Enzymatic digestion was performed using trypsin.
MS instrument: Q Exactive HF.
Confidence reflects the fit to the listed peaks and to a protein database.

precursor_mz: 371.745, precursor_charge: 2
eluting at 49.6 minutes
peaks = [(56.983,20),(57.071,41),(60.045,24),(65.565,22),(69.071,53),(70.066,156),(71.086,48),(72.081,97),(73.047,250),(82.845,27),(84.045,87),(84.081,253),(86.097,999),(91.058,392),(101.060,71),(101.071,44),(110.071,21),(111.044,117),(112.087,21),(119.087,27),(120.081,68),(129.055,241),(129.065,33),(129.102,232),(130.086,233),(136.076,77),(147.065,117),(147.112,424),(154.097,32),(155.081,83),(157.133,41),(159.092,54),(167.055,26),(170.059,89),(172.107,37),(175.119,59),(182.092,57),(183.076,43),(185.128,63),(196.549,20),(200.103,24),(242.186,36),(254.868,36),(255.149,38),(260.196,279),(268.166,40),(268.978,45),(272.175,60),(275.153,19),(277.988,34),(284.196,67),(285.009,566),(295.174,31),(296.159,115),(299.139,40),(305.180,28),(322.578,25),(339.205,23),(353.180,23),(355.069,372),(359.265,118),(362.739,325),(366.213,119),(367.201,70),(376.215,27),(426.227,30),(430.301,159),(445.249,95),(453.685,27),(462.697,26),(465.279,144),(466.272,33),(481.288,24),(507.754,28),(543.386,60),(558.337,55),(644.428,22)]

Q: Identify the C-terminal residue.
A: Lysine (K).

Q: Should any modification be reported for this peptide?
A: Modifications to report: none.

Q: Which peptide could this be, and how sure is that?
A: QALAVLK
Probability: 0.99
Other contenders: none found

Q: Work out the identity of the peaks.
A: 72.081 = imm V, 84.045 = imm Q-NH3, 84.081 = imm K-NH3, 86.097 = imm L/I, 101.071 = a1, 129.102 = y1-H2O, 130.086 = y1-NH3, 147.112 = y1, 157.133 = internal AL-CO, 172.107 = a2, 182.092 = b2-H2O, 183.076 = b2-NH3, 185.128 = internal AL, 200.103 = b2, 242.186 = y2-H2O, 260.196 = y2, 284.196 = internal LAV, 295.174 = b3-H2O, 296.159 = b3-NH3, 359.265 = y3, 362.739 = parent-H2O 2+, 366.213 = b4-H2O, 367.201 = b4-NH3, 430.301 = y4, 465.279 = b5-H2O, 543.386 = y5

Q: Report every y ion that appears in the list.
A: y1, y2, y3, y4 and y5.

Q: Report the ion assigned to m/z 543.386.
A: The identity of the m/z 543.386 peak is y5: the last 5 residues (LAVLK), charge 1+.

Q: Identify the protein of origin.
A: Dipeptide epimerase (BATR1942_04175, A0ABN3Z702), residues 252 to 258.